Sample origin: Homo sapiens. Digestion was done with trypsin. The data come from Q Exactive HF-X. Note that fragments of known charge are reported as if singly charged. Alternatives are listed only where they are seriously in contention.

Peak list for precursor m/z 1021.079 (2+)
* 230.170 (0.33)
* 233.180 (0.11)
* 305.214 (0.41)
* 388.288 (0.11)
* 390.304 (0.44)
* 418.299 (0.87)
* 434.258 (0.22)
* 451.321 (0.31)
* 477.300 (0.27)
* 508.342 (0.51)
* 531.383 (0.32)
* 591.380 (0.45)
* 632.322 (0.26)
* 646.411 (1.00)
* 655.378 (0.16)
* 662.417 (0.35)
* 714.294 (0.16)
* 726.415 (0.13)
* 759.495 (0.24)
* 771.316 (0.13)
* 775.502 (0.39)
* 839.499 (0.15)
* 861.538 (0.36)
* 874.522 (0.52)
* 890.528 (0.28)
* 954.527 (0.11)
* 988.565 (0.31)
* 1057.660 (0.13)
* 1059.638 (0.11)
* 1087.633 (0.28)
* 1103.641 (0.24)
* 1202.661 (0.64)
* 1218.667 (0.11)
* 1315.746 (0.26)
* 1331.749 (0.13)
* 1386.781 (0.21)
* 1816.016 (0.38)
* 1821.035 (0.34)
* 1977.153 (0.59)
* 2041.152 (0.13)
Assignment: [TMTpro]-ILDIDNVDLAM[Oxidation]GK[TMTpro]
Match probability: 0.99
Alternatives: none close
Mods: a TMTpro tag on the N-terminus, oxidation on M11 and a TMTpro tag on K13
Elemental formula: C77[13C]14H155N17[15N]4O28S
Matched intensity: 73%
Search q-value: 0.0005
Source protein: Mitochondrial import inner membrane translocase subunit TIM44 (TIMM44, O43615)
Organism: Homo sapiens
Observed mass: 2040.143 Da
Order not shown by the fragments: none
Ions assigned: 305.214 tag ion; 390.304 a1; 418.299 b1; 451.321 y1; 508.342 y2; 531.383 b2; 591.380 y3-CH4SO; 646.411 b3; 655.378 y3; 662.417 y4-CH4SO; 726.415 y4; 759.495 b4; 775.502 y5-CH4SO; 839.499 y5; 874.522 b5; 890.528 y6-CH4SO; 954.527 y6; 988.565 b6; 1059.638 a7; 1087.633 b7; 1103.641 y8-CH4SO; 1202.661 b8; 1218.667 y9-CH4SO; 1315.746 b9; 1331.749 y10-CH4SO; 1386.781 b10; 2041.152 p